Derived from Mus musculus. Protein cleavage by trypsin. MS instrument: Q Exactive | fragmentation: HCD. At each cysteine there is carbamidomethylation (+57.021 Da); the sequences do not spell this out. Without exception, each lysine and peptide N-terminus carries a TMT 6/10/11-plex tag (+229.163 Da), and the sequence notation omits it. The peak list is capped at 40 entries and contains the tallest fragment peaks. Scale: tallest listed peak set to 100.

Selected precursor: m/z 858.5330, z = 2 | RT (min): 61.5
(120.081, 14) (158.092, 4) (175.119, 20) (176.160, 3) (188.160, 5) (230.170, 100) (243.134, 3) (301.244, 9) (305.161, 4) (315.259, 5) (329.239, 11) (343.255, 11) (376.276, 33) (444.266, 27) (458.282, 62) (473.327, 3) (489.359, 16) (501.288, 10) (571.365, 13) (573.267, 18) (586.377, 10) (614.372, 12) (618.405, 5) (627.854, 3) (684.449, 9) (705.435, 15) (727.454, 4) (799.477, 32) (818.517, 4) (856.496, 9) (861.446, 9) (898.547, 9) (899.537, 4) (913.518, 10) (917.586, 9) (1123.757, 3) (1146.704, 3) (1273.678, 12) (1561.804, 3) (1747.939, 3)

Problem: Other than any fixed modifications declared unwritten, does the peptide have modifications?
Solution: No, there is none to report.

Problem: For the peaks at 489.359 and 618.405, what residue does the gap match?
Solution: Taking the difference yields 129.046, in agreement with glutamate (E), residue mass 129.043.

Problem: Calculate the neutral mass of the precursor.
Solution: First m/z − 1.00728, then × 2: 1715.051 Da.

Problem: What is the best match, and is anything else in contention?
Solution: LDILDVLSEIK, probability 0.99

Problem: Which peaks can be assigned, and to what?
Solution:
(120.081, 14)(?) (158.092, 4)(?) (175.119, 20)(?) (176.160, 3)(?) (188.160, 5)(?) (230.170, 100)(cleaved tag) (243.134, 3)(internal EI) (301.244, 9)(?) (305.161, 4)(?) (315.259, 5)(a_1) (329.239, 11)(?) (343.255, 11)(b_1) (376.276, 33)(y_1) (444.266, 27)(?) (458.282, 62)(b_2) (473.327, 3)(?) (489.359, 16)(y_2) (501.288, 10)(?) (571.365, 13)(b_3) (573.267, 18)(?) (586.377, 10)(?) (614.372, 12)(?) (618.405, 5)(y_3) (627.854, 3)(?) (684.449, 9)(b_4) (705.435, 15)(y_4) (727.454, 4)(?) (799.477, 32)(b_5) (818.517, 4)(y_5) (856.496, 9)(?) (861.446, 9)(?) (898.547, 9)(b_6) (899.537, 4)(?) (913.518, 10)(?) (917.586, 9)(y_6) (1123.757, 3)(?) (1146.704, 3)(?) (1273.678, 12)(?) (1561.804, 3)(?) (1747.939, 3)(?)